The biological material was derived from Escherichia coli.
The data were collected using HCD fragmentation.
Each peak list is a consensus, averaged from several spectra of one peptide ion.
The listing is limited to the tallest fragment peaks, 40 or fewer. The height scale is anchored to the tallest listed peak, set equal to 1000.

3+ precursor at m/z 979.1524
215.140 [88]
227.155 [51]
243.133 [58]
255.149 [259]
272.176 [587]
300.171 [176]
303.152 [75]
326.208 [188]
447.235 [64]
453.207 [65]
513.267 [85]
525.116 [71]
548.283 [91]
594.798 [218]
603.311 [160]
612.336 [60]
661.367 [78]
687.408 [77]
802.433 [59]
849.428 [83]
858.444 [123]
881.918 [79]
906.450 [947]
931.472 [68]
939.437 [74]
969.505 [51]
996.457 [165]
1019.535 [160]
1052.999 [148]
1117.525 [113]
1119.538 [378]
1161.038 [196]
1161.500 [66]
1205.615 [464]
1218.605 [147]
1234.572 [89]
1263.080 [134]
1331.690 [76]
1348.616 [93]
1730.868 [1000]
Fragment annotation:
- 513.267: b6
- 612.336: b7
- 1205.615: y11-H2O
- 603.311: y11-H2O++
Leading candidate: AAGAELVGMEDLADQIKKGEMN[Deamidated]FDVVIA, toss-up